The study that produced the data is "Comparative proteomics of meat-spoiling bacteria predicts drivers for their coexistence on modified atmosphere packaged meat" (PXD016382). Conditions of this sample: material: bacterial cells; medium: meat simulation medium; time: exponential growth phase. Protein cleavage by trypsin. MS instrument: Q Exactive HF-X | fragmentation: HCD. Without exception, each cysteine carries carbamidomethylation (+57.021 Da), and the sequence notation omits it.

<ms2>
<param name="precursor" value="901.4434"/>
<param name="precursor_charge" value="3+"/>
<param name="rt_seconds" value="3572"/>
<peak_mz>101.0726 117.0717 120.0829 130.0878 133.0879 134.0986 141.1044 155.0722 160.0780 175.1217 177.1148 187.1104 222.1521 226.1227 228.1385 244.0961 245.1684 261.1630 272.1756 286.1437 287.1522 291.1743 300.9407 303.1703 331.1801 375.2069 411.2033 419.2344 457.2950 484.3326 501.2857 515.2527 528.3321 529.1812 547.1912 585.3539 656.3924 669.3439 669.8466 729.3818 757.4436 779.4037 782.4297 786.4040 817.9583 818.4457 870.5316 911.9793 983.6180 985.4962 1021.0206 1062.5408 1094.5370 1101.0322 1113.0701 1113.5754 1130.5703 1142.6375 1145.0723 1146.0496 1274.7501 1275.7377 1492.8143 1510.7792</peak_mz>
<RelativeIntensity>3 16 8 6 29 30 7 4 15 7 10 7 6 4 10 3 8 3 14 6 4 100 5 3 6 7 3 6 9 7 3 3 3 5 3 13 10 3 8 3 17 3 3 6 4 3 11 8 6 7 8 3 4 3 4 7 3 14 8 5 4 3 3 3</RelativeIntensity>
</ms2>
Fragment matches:
  101.0726 Imm-Q
  120.0829 Imm-F
  175.1217 y1
  226.1227 GAP internal
  286.1437 b3
  457.2950 y4
  515.2527 b5
  528.3321 y5
  585.3539 y6
  656.3924 y7
  757.4436 y8
  782.4297 y16(2+)
  870.5316 y9
  911.9793 y19(2+)
  983.6180 y10
  985.4962 y20(2+)
  1021.0206 y21(2+)
  1062.5408 y22-CH4SO(2+)
  1094.5370 y22(2+)
  1113.0701 y23-CH4SO(2+)
  1113.5754 y23-CH4SO(2+) 13C
  1145.0723 y23(2+)
  1274.7501 y13
  1492.8143 y15
Peptide: ADVQTM(ox)AM(ox)GMAASMGSFLLTAGAPGKR
Certainty: very likely
Modifications: oxidation on M6 and oxidation on M8 | Elemental formula: C112H188N32O37S4 | Theoretical neutral mass: 2701.2696 Da | Precursor error: +14.3 ppm | Intensity explained: 30% | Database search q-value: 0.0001